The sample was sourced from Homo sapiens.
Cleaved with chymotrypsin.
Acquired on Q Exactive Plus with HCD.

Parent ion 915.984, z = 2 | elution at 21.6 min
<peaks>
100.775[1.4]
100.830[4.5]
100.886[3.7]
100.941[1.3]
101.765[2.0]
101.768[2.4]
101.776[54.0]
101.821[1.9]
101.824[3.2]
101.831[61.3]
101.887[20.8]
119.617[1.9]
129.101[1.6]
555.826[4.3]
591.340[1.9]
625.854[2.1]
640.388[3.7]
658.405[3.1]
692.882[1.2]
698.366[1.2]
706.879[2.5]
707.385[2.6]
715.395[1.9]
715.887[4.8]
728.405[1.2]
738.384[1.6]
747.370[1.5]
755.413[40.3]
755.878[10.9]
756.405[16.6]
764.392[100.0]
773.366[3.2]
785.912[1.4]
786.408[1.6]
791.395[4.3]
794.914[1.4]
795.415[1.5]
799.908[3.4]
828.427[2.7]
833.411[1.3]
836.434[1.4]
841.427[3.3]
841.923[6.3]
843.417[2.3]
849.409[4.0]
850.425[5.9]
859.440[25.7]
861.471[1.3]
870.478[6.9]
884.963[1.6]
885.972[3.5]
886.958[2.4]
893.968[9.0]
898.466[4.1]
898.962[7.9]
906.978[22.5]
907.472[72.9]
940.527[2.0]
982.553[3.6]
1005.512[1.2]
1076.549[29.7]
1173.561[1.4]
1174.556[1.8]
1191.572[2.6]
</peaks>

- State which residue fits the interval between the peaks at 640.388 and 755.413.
  Taking the difference yields 115.025, in agreement with aspartate (D), residue mass 115.027.

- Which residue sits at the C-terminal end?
  Leucine or isoleucine, written L/I.

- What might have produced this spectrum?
  KNQIRDARKAC[+57.0215]ADATL [99%]

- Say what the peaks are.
  555.826 = b9++, 591.340 = b10++, 640.388 = b5+, 698.366 = b12-NH3++, 706.879 = b12++, 707.385 = b12++ isotope, 738.384 = b6-NH3+, 755.413 = b6+, 755.878 = b13-NH3++, 764.392 = b13++, 785.912 = y14-H2O++, 786.408 = y14-NH3++, 791.395 = b14-NH3++, 794.914 = y14++, 795.415 = y14++ isotope, 799.908 = b14++, 841.427 = b15-H2O++, 841.923 = b15-NH3++, 843.417 = y15-NH3++, 849.409 = y8+, 850.425 = b15++, 906.978 = parent-H2O++, 907.472 = parent-NH3++, 982.553 = b8+, 1005.512 = y9+, 1076.549 = y10+, 1173.561 = y11-H2O+, 1174.556 = y11-NH3+, 1191.572 = y11+

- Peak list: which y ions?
  y8, y9, y10, y11 and y14.

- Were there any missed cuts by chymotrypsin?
  Zero.